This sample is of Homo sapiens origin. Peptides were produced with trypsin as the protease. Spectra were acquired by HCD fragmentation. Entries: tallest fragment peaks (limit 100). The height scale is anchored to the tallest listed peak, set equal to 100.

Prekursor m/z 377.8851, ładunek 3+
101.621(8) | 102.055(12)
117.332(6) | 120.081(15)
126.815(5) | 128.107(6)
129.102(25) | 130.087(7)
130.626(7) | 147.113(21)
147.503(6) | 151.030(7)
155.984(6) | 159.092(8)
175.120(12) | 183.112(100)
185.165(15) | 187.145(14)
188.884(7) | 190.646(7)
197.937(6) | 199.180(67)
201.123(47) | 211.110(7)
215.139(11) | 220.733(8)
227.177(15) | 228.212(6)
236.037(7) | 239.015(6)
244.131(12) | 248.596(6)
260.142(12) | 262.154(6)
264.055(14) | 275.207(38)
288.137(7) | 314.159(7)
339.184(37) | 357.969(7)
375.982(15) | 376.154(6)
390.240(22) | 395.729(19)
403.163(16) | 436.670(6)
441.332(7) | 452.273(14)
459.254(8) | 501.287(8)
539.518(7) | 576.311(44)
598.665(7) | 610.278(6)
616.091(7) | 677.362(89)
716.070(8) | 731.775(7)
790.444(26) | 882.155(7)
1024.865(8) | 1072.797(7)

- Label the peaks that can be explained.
  147.113 y1+; 275.207 y2+; 390.240 y3+; 576.311 y4+; 677.362 y5+; 339.184 y5++; 790.444 y6+; 395.729 y6++; 452.273 y7++; 129.102 y1-H2O+; 130.087 y1-NH3+; 211.110 b2-H2O+; 102.055 a1+; 201.123 a2+; 187.145 int IT-CO; 199.180 int LI-CO; 215.139 int IT; 227.177 int LI; 244.131 int DK; 260.142 int TW-CO; 288.137 int TW; 403.163 int TWD; 159.092 imm. W

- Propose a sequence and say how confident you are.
  1. EVLITWDKK: 99%

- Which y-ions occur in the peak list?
  y1, y2, y3, y4, y5, y6 and y7.

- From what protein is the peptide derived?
  TBC1 domain family member 4 (TBC1D4, O60343), residues 888 to 896.